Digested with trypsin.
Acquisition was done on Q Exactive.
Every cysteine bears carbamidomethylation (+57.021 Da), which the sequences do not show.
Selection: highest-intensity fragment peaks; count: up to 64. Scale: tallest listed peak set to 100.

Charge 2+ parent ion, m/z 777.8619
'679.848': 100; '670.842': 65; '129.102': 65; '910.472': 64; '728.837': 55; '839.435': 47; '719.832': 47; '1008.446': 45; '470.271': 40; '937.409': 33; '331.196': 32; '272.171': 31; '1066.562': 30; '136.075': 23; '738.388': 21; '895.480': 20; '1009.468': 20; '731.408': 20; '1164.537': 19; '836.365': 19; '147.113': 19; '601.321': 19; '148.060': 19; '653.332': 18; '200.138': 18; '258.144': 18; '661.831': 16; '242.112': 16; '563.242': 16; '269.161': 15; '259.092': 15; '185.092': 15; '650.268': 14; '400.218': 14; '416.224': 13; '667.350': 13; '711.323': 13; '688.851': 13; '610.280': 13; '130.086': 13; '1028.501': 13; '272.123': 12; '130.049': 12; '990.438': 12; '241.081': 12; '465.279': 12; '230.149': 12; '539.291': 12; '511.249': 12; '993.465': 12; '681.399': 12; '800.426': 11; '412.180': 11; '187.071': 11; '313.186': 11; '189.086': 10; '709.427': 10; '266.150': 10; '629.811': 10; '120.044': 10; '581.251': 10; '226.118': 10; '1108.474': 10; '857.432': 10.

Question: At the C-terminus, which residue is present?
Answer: Residue: arginine (R).

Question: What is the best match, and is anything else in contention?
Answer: TSTTGVATAQS[+79.9663]PTPR (prob. 0.98)

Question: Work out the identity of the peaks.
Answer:
- 189.086: b2
- 258.144: internal TGV
- 272.123: b3-H2O
- 272.171: y2
- 470.271: y4
- 539.291: y5-H3PO4
- 667.350: y6-H3PO4
- 738.388: y7-H3PO4
- 836.365: y7
- 839.435: y8-H3PO4
- 910.472: y9-H3PO4
- 937.409: y8
- 990.438: y9-H2O
- 1008.446: y9
- 1066.562: y11-H3PO4
- 1164.537: y11